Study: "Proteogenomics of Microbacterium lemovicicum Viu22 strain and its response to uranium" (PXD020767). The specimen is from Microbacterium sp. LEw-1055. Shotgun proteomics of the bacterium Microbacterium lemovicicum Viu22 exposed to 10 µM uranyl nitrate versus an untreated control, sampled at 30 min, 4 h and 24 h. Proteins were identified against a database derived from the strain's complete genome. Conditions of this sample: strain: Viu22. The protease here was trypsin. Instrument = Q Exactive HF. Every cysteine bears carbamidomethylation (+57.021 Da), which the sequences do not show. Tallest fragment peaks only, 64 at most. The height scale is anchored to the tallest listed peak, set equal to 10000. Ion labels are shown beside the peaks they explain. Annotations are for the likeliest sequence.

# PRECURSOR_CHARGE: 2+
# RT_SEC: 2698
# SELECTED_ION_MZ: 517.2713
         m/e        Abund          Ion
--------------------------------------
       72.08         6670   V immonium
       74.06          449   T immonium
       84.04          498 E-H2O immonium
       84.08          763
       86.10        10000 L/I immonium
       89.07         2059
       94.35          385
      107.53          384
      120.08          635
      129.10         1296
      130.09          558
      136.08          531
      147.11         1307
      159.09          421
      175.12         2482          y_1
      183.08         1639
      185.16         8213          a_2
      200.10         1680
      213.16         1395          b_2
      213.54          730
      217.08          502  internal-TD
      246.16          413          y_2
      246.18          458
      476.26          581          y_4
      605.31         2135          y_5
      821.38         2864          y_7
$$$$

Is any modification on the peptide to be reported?
None to report.

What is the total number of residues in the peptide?
9 residues in total.

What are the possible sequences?
LVTDEMVAR
Certainty: confident, 99%

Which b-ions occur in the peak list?
b2.

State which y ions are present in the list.
y1, y2, y4, y5 and y7.

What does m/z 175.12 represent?
At m/z 175.12 the ion is y_1, which denotes the last residue (R), charge 1+.